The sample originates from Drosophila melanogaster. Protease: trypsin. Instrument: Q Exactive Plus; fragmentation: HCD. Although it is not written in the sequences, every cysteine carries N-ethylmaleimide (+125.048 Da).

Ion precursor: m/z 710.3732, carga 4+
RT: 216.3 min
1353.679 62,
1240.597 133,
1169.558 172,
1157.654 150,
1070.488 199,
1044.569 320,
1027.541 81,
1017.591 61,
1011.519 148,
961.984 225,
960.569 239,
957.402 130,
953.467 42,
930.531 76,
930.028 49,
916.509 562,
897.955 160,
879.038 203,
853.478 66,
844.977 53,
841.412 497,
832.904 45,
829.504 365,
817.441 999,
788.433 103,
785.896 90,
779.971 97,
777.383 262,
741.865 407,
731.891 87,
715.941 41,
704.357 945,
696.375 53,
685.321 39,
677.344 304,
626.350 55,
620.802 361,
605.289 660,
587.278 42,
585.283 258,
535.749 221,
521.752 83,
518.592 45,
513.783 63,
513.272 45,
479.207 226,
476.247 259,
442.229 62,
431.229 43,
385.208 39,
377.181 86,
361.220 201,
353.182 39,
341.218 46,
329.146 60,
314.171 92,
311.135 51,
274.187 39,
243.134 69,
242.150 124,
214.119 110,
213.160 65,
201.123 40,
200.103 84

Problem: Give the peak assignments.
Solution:
| m/z | ion |
|---|---|
| 817.441 | y7 |
| 704.357 | y6 |
| 605.289 | y5 |
| 916.509 | y8 |
| 841.412 | b15^2 |
| 741.865 | b13^2 |
| 620.802 | b11^2 |
| 1044.569 | y9 |
| 677.344 | b12^2 |
| 777.383 | b14^2 |
| 476.247 | y4 |
| 585.283 | b10^2 |
| 479.207 | b8^2 |
| 961.984 | b17^2 |
| 535.749 | b9^2 |
| 361.220 | y3 |
| 1070.488 | b9 |
| 1169.558 | b10 |
| 897.955 | b16^2 |
| 1157.654 | y10 |
| 1011.519 | b18^2 |
| 1240.597 | b11 |
| 957.402 | b8 |
| 242.150 | internal QL |
| 314.171 | internal ALE |
| 200.103 | internal AQ |
| 1027.541 | y9-NH3 |
| 243.134 | internal LE |
| 213.160 | internal LV |
| 513.783 | y9-H2O^2 |
| 1353.679 | b12 |
| 442.229 | internal NDLV |
| 329.146 | internal EAQ |
| 311.135 | internal EAQ-H2O |
| 341.218 | internal LQV |
| 832.904 | b15-NH3^2 |
| 518.592 | b14^3 |
| 953.467 | b17-NH3^2 |
| 587.278 | y5-H2O |
| 274.187 | y2 |
| 385.208 | internal ALEA |

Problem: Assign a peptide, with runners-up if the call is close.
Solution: {"KHEGFENDLVALEAQLQVLVEDSVR": "99%"}

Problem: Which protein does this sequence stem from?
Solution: Karst, isoform E (kst, A8JNJ6), residues 2016 to 2040.

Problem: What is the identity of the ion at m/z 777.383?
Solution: m/z 777.383 is b14^2: the first 14 residues (KHEGFENDLVALEA), charge 2+.

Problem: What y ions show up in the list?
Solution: y2, y3, y4, y5, y6, y7, y8, y9 and y10.

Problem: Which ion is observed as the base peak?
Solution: At m/z 817.441: y7, corresponding to the last 7 residues (LVEDSVR), charge 1+.